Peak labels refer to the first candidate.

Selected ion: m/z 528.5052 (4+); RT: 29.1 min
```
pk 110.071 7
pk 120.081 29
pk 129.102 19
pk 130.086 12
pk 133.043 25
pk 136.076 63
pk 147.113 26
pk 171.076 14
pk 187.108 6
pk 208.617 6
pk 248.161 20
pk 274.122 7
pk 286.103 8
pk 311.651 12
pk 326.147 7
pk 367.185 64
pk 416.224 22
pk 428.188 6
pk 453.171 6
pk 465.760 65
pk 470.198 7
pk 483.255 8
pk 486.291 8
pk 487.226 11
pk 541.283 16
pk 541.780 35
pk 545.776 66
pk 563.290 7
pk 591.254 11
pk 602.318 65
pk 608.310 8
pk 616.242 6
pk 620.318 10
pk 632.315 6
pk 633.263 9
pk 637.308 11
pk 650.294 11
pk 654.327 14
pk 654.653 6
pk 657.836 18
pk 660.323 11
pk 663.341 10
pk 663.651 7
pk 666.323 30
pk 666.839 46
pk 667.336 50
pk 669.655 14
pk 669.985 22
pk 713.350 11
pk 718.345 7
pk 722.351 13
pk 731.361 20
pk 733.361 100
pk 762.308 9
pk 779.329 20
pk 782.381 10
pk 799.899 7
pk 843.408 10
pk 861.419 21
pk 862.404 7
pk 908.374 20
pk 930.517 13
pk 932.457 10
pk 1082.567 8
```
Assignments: 147.113 -> y1 +K, 248.161 -> y2 +T, 930.517 -> y9, 465.760 -> y9++, 545.776 -> y10++ +C[+57.0215], 602.318 -> y11++ +L, 666.839 -> y12++ +E, 731.361 -> y13++ +E, 637.308 -> y16+++ +REY, 666.323 -> y17+++ +S, 487.226 -> b4, 650.294 -> b5 +Y, 779.329 -> b6 +E, 908.374 -> b7 +E, 591.254 -> b9++ +LC[+57.0215], 129.102 -> y1-H2O, 130.086 -> y1-NH3, 657.836 -> y12-H2O++, 722.351 -> y13-H2O++, 470.198 -> b4-NH3, 633.263 -> b5-NH3, 762.308 -> b6-NH3, 274.122 -> int. LC[+57.0215], 120.081 -> imm(F), 133.043 -> imm(C(cam)), 136.076 -> imm(Y), 667.336 -> y12++ 13C
Potential peptides: {"NSREYEELC[+57.0215]PRGPGFATK": 0.99}
Modifications: carbamidomethylation on C9; Molecular formula: C90H139N27O30S; Monoisotopic mass: 2109.9902 Da; Mass error: +0.7 ppm; Bonds covered: 10 of 17; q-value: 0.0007; Source protein: Fibrillin-1 (Fbn1, A6HPX0); Taxon: Rattus norvegicus; Precursor neutral mass: 2109.992 Da; Order taken from the database: R3-E4, P10-A16

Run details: The sample was prepared from Rattus norvegicus. The digestion used trypsin. Recorded with HCD fragmentation (instrument: Orbitrap Fusion).